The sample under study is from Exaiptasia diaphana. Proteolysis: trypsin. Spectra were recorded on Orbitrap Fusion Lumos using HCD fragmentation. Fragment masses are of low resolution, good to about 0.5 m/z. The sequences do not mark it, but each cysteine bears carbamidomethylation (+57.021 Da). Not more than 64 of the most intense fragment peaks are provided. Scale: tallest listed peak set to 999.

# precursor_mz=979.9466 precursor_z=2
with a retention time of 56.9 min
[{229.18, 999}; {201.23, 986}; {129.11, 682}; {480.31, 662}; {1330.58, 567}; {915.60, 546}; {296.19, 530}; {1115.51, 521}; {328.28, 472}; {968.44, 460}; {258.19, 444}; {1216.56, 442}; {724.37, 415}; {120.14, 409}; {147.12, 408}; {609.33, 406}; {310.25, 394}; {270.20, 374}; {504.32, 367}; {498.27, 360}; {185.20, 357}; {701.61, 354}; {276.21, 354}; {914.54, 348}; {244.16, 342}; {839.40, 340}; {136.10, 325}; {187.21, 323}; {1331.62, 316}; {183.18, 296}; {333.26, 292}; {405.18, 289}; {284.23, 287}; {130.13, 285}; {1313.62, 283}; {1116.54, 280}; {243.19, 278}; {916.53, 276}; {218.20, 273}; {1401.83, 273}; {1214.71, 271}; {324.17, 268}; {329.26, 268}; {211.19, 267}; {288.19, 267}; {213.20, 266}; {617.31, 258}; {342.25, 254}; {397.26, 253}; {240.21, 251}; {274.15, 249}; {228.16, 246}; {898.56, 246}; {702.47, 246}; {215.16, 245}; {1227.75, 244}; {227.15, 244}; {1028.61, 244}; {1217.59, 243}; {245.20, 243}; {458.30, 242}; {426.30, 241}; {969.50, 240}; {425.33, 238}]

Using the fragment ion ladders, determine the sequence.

Since the precursor at m/z 979.9466 has charge 2+, its neutral mass is 1957.879 Da.

Series: y; read from: C-terminus; start: water plus a proton (19.018):
y1 147.12: +128.10 = K/Q
y2 218.20: +71.08 = A
y3 333.26: +115.06 = D
y4 480.31: +147.05 = F
y5 609.33: +129.02 = E
y6 724.37: +115.04 = D
y7 839.40: +115.03 = D
y8 968.44: +129.04 = E
y9 1115.51: +147.07 = F
y10 1216.56: +101.05 = T
y11 1330.58: +114.02 = N
Whole peptide (MH+) minus the last y ion: 628.31 = unidentified residues

b ions read from the N-terminal end; the starting point is a proton (1.007):
b2 229.18: +228.17 = maybe D + L/I, or E + V, or M + P, or N + N; order not shown
b3 328.28: +99.10 = V

b 328.28 plus y 1330.58 differs from the neutral mass plus two protons by 301.03 = maybe D + W; order not shown

That gives <228.17>V<301.03>NTFEDDEFDA(K/Q); these steps do not settle the rest.

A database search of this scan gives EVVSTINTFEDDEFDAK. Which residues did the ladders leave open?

EV accounts for the 228.17 gap (calc. 228.111).
STI accounts for the 301.03 gap (calc. 301.164).
Calculated mass 1957.879 Da; observed 1957.879 Da.

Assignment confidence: confident
Identified fragments:
b2	229.18
a2	201.23
y1-H2O	129.11
y4	480.31
y11	1330.58
y16 2+	915.60
y9	1115.51
b3	328.28
y8	968.44
y10	1216.56
y6	724.37
immonium F	120.14
y1	147.12
y5	609.33
b3-H2O	310.25
b5-H2O	498.27
y7	839.40
y11 isotope	1331.62
y3	333.26
y11-NH3	1313.62
y9 isotope	1116.54
y2	218.20
b2-H2O	211.19
b4-H2O	397.26
y8 isotope	969.50